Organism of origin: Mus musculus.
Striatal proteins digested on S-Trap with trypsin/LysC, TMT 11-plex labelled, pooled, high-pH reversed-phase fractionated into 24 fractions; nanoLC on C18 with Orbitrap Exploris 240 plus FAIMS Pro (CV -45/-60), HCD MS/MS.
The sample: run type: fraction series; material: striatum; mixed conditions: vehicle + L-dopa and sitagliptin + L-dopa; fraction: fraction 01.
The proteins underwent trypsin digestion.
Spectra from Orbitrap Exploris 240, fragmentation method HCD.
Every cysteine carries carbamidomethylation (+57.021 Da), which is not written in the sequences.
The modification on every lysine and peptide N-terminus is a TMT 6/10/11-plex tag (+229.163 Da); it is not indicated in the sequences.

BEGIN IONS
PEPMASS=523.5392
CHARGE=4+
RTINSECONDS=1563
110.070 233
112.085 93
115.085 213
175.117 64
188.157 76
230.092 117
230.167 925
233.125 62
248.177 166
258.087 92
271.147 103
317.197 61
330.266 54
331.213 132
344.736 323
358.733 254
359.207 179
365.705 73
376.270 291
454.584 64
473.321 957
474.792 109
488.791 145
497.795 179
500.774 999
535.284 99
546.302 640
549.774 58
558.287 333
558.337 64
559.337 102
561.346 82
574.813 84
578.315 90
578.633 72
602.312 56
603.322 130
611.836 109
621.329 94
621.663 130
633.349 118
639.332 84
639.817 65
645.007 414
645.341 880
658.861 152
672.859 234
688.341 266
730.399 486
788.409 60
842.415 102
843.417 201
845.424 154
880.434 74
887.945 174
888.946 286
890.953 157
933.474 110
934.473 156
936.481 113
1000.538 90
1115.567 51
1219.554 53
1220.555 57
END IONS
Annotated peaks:
m/z 112.085: imm R-NH3
m/z 230.092: int(PC-CO)
m/z 230.167: cleaved tag
m/z 258.087: int(PC)
m/z 271.147: int(GGR)
m/z 331.213: a1
m/z 358.733: b2^2
m/z 359.207: b1
m/z 365.705: y4^2
m/z 376.270: y1
m/z 454.584: b8^3
m/z 473.321: y2
m/z 488.791: b4^2
m/z 500.774: y7^2
m/z 546.302: b5^2
m/z 549.774: y8-NH3^2
m/z 558.287: y8^2
m/z 574.813: b6^2
m/z 578.315: y11^3
m/z 603.322: b7^2
m/z 633.349: y3
m/z 639.817: y9^2
m/z 672.859: b8-NH3^2
m/z 688.341: y10^2
m/z 730.399: y4
m/z 1000.538: y7
m/z 1115.567: y8
Candidate sequences:
#1 EKPYN[Deamidated]GGRPCPK	99%
PTMs: deamidation on N5; Monoisotopic mass: 2090.1551 Da; Precursor error: -13.1 ppm; Protein: Thrombospondin type-1 domain-containing protein 7A (Thsd7a, Q69ZU6); Location: 1053-1064; Organism: Mus musculus; Observed mass: 2090.128 Da; Stretches of unproven order: none